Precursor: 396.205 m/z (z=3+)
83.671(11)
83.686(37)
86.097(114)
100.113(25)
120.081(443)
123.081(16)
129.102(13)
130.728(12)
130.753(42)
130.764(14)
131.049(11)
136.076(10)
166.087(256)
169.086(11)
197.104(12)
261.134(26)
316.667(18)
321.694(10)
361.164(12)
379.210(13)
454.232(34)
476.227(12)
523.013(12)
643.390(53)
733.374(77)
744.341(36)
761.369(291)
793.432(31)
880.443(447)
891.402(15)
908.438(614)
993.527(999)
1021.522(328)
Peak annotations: 166.087 = y1 | 476.227 = b4 | 316.667 = b5^2 | 761.369 = b6 | 908.438 = b7 | 1021.522 = b8 | 197.104 = b2-17 | 744.341 = b6-17 | 733.374 = a6 | 880.443 = a7 | 993.527 = a8 | 86.097 = immonium L/I | 120.081 = immonium F
Best hit: GRFDREFLF [99%]
Elemental formula: C56H79N15O14 | Monoisotopic mass: 1185.5931 Da | Matched intensity: 90% | Cleavages seen: 5 of 8 | Order taken from the database: G1-D4

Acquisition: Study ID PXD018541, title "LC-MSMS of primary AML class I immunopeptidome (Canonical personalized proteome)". The specimen is from Homo sapiens. Experimental condition: material: xenograft tumor from NSG mouse; clinical group: acute myeloid leukemia; extract: MHC class I peptides. No protease was added before measurement. Data acquired on Q Exactive HF.